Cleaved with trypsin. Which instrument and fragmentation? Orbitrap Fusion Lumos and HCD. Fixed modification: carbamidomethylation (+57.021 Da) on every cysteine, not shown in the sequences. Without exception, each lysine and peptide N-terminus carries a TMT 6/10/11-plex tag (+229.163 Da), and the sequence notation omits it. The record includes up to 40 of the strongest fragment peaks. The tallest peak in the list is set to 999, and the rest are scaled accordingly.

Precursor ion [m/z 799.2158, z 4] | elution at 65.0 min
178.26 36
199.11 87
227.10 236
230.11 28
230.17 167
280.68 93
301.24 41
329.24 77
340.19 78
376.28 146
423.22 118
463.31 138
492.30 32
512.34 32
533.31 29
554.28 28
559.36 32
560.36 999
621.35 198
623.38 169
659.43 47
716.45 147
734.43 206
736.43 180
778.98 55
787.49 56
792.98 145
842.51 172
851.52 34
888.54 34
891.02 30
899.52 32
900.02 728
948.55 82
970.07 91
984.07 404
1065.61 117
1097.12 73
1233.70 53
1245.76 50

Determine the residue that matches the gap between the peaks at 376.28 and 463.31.
The gap comes to 87.03. The residue that fits is serine (S), residue mass 87.03.

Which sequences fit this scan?
VYEIPGKPEIVDPAPELTAGVPSK
Confidence in the match: 99%
Other contenders: none close

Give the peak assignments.
199.11 is internal-PE-CO, 227.10 is internal-PE, 230.11 is internal-TAG, 230.17 is cleaved tag, 280.68 is y_3(2+), 301.24 is a_1, 329.24 is b_1, 340.19 is internal-EIP, 376.28 is y_1, 463.31 is y_2, 492.30 is b_2, 512.34 is internal-PGK, 554.28 is internal-PEIVD, 560.36 is y_3, 621.35 is b_3, 623.38 is b_7(2+), 659.43 is y_4, 716.45 is y_5, 734.43 is b_4, 736.43 is b_9(2+), 787.49 is y_6, 792.98 is b_10(2+), 842.51 is b_11(2+), 851.52 is internal-PGKPEI, 888.54 is y_7, 891.02 is b_12-H2O(2+), 900.02 is b_12(2+), 948.55 is b_13(2+), 984.07 is b_14(2+), 1097.12 is b_16(2+), 1245.76 is b_7